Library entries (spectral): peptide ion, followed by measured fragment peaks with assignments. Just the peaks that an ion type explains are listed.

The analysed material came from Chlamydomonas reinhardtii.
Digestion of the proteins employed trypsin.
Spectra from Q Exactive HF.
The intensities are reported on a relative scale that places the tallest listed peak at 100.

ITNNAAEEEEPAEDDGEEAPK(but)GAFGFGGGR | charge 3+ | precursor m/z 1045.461
```
pk 175.119 2.5 "y1"
pk 187.072 2.3 "GE internal"
pk 201.087 1.6 "AE internal"
pk 216.097 1.1 "TN internal"
pk 232.140 1.3 "y2"
pk 241.081 1.6 "EE-H2O internal"
pk 259.091 2.4 "EE internal"
pk 268.201 2.2 "PK(but)-CO internal"
pk 289.162 1.8 "y3"
pk 296.197 4.2 "PK(but) internal"
pk 298.140 3.6 "EPA internal"
pk 300.129 1.3 "NNA internal"
pk 302.097 1.1 "DGE internal"
pk 316.113 1.5 "AED internal"
pk 330.138 1.7 "TNN internal"
pk 346.183 8.4 "y4"
pk 353.218 4.3 "PK(but)G internal"
pk 367.235 2.0 "APK(but) internal"
pk 401.177 3.3 "TNNA internal"
pk 413.169 5.7 "PAED internal"
pk 424.257 4.8 "APK(but)G internal"
pk 431.140 1.3 "AEDD internal"
pk 443.229 1.3 "b4"
pk 493.255 4.0 "y5"
pk 497.233 2.2 "b5-NH3"
pk 512.274 2.8 "y10++"
pk 514.259 4.0 "b5"
pk 550.272 14.3 "y6"
pk 560.799 47.5 "y11++"
pk 568.272 1.7 "b6-NH3"
pk 571.326 1.8 "PK(but)GAF internal"
pk 585.213 2.5 "PAEDDG internal"
pk 585.305 2.0 "b6"
pk 596.317 5.8 "y12++"
pk 697.339 16.9 "y7"
pk 768.382 6.6 "y8"
pk 825.406 35.1 "y9"
pk 955.403 2.6 "b9-NH3"
pk 1023.546 7.9 "y10"
pk 1084.446 6.1 "b10-NH3"
pk 1101.473 9.5 "b10"
pk 1120.590 100.0 "y11"
pk 1191.629 20.8 "y12"
pk 1320.671 11.6 "y13"
pk 1506.707 4.0 "y15"
```
Estimated confidence: highly likely